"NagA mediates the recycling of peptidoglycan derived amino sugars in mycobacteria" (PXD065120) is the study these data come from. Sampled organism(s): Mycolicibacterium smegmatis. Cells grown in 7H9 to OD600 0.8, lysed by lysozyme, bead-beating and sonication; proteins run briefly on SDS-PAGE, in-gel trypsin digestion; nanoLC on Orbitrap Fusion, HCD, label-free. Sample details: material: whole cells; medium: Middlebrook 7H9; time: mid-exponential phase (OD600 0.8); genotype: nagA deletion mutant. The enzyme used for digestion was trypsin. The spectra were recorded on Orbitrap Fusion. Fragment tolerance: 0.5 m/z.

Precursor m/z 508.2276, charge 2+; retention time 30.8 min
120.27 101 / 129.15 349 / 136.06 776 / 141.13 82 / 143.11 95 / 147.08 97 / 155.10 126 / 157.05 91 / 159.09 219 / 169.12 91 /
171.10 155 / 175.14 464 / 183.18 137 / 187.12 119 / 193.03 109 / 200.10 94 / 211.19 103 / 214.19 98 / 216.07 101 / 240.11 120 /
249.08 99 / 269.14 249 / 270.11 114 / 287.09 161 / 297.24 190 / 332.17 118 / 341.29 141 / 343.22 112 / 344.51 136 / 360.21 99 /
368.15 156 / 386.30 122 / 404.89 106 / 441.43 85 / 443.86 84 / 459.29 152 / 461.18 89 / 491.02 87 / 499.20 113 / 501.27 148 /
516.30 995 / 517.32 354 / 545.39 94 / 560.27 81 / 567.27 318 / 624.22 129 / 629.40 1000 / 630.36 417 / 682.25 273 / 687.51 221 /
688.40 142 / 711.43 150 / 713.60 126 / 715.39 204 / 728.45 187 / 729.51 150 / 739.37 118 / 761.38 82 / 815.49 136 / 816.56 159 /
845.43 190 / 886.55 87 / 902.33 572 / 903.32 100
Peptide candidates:
#1 LGYDNYDR (0.99)
Modified residues: none; Error: -0.0 ppm; Matched intensity: 25%; Cleavages seen: 5 of 7; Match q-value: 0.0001; Residues whose order the peaks leave open: N5-D7
Identified fragments: 175.14 is y1; 567.27 is y4; 682.25 is y5; 845.43 is y6; 902.33 is y7; 171.10 is b2; 143.11 is a2; 499.20 is prec-H2O^2; 136.06 is imm Y; 903.32 is y7 13C